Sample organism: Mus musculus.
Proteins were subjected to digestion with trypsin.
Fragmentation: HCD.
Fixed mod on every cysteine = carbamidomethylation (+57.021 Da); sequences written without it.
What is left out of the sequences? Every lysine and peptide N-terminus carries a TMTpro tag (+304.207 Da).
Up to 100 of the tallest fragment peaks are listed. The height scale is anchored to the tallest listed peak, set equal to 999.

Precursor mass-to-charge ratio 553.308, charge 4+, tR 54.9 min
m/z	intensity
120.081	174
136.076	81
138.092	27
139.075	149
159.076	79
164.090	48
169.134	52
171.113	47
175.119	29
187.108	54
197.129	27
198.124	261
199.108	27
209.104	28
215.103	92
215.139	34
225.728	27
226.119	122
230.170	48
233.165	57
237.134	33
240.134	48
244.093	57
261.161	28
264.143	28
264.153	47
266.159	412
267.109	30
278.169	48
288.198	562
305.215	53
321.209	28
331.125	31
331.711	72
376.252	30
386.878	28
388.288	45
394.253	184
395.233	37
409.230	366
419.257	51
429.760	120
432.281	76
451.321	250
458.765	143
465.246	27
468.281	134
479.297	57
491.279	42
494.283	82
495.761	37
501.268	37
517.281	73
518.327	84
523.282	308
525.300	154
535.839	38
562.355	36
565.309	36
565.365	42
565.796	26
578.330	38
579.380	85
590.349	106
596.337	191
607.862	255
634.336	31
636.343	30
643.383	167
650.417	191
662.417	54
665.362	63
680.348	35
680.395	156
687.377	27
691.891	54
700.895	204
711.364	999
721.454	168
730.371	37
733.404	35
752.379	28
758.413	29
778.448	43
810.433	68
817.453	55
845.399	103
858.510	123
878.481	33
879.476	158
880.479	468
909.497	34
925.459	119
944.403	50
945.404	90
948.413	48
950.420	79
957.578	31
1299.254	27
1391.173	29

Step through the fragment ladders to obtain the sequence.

For precursor m/z 553.308 and charge 4+: neutral mass 2209.203 Da.

Series: y; read from: C-terminus; start: water plus a proton (19.018):
y1 451.321: +432.303 = K(+304.21)
y2 579.380: +128.059 = Q
y3 650.417: +71.037 = A
y4 721.454: +71.037 = A
y5 858.510: +137.056 = H
y6 957.578: +99.068 = V
From the final y ion to the whole peptide (MH+): 1252.63 = a stretch that the mass alone does not identify

In the b series, reading runs from the N-terminus and begins at a proton (1.007):
b1 468.281: +467.274 = Y with the terminal +304.21
b2 525.300: +57.019 = G
b3 596.337: +71.037 = A
b4 711.364: +115.027 = D
b5 810.433: +99.069 = V
b6 925.459: +115.026 = D

The complement of y 957.578 lies 328.18 from b 925.459: a stretch that the mass alone does not identify

What the steps support is YGADVD(328.18 Da)VHAAQK; they leave the rest open.

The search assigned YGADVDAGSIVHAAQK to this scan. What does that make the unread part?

328.18 Da is AGSI, whose residues add up to 328.175.
Whole peptide: calculated 2209.199 Da, measured 2209.203.

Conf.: 99%
Peak labels:
imm(Y)	136.076
GAD internal	244.093
whole tag	305.215
DAGS internal	331.125
y5++	429.760
y1	451.321
b1	468.281
y6++	479.297
b2	525.300
y7++	535.839
y2-NH3	562.355
b3-H2O	578.330
y2	579.380
b3	596.337
y9++	607.862
y10++	643.383
y3	650.417
y11-H2O++	691.891
y11++	700.895
b4	711.364
y4	721.454
b5	810.433
y5	858.510
b6	925.459
y6	957.578